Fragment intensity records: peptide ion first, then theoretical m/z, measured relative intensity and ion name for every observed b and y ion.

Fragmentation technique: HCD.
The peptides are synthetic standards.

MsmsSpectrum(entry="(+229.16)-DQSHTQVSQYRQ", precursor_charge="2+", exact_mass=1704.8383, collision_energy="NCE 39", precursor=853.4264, masses=[1361.656, 1233.597, 1146.565, 1025.521, 1009.506, 926.453, 908.458, 798.394, 780.400, 697.347, 681.331, 620.810, 560.288, 513.264, 473.256, 466.241, 463.730, 454.733, 390.704, 345.197, 147.076], heights=[44, 31, 19, 19, 28, 29, 32, 22, 43, 33, 37, 10, 36, 21, 40, 18, 31, 34, 14, 100, 7], annotation=["y11", "y10", "y9", "b7", "y8", "b6", "y7", "b5", "y6", "b4", "y5", "b9^2", "b3", "b7^2", "b2", "y3", "b6^2", "y7^2", "y6^2", "b1", "y1"])

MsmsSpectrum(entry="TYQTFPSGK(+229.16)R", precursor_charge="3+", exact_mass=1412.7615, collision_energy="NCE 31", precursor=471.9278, masses=[920.552, 773.483, 656.864, 575.333, 511.303, 460.779, 393.177, 387.245, 338.719, 265.118, 175.119], heights=[1, 6, 10, 100, 53, 13, 2, 22, 2, 7, 12], annotation=["y6", "y5", "y9^2", "y8^2", "y7^2", "y6^2", "b3", "y5^2", "y4^2", "b2", "y1"])

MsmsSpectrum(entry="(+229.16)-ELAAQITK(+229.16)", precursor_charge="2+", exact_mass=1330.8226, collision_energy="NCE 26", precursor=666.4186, masses=[973.624, 956.561, 860.540, 855.514, 789.503, 742.430, 718.466, 614.371, 590.407, 543.334, 477.323, 472.297, 376.276, 359.213], heights=[66, 26, 74, 56, 87, 79, 52, 58, 62, 89, 86, 74, 50, 100], annotation=["y7", "b7", "y6", "b6", "y5", "b5", "y4", "b4", "y3", "b3", "y2", "b2", "y1", "b1"])